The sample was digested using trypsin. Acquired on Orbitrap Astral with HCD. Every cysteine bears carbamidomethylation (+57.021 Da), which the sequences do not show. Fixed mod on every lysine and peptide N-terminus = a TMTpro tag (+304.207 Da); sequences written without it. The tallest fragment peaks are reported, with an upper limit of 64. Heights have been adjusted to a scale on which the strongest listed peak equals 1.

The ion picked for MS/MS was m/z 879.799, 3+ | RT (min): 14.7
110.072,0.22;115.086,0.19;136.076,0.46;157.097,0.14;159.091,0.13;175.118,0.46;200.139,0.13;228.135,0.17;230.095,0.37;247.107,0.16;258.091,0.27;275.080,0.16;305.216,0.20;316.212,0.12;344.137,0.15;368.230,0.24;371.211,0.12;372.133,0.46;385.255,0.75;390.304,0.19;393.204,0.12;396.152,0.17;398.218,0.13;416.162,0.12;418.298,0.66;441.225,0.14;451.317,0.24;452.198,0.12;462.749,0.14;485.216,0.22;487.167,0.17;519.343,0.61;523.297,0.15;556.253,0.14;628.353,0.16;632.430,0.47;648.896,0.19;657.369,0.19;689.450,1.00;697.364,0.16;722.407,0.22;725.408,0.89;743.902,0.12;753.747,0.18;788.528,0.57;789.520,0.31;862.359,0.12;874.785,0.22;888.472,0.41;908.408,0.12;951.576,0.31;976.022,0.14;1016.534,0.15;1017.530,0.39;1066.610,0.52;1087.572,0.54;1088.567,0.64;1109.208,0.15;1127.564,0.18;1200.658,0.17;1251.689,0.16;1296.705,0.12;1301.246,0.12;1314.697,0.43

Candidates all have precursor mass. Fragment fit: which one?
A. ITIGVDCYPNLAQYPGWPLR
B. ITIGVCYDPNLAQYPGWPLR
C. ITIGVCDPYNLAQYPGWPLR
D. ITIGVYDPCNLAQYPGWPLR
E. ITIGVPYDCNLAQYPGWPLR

Which one? D, ITIGVYDPCNLAQYPGWPLR.

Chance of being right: 0.99
Annotation: 175.118 [y1], 385.255 [y3], 628.353 [y5], 725.408 [y6], 888.472 [y7], 1016.534 [y8], 1087.572 [y9], 1200.658 [y10], 1314.697 [y11], 418.298 [b1], 519.343 [b2], 632.430 [b3], 689.450 [b4], 788.528 [b5], 951.576 [b6], 1066.610 [b7], 368.230 [y3-17], 390.304 [a1], 157.097 [internal GV], 200.139 [internal NL-28], 228.135 [internal NL], 230.095 [internal PC-28], 258.091 [internal PC], 275.080 [internal CN], 372.133 [internal PCN], 485.216 [internal PCNL], 556.253 [internal PCNLA], 136.076 [immonium Y], 159.091 [immonium W], 305.216 [cleaved tag], 1088.567 [y9 M+1]